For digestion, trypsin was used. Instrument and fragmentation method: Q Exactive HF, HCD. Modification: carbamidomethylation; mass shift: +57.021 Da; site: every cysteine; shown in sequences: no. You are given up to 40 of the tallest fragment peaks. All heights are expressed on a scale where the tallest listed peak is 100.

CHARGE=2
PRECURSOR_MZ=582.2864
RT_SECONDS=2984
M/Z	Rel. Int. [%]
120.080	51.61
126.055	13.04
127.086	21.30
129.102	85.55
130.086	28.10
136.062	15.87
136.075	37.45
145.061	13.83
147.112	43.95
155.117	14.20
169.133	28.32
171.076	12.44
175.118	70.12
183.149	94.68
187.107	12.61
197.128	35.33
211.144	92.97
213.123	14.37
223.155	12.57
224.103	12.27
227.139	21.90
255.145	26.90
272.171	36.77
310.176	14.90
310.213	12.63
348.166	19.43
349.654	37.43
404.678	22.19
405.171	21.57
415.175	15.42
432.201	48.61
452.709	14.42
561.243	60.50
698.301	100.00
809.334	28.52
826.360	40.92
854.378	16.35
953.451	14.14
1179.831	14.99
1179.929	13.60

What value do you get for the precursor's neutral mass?
The expression (m/z − 1.00728) × 2 evaluates to 1162.558 Da.

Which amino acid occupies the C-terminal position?
R, that is, arginine.

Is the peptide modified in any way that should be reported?
Yes, the peptide carries cyclisation to pyroglutamate on the N-terminus.

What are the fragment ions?
y1 at 175.118, a2 at 197.128, y2-NH3 at 255.145, y2 at 272.171, a3 at 310.213, y5++ at 349.654, y6-H2O++ at 404.678, y6-NH3++ at 405.171, y3-NH3 at 415.175, y3 at 432.201, y4 at 561.243, y5 at 698.301, y6-NH3 at 809.334, y6 at 826.360

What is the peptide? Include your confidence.
[-17.0265]-QLLQHECPR
Match probability: 99%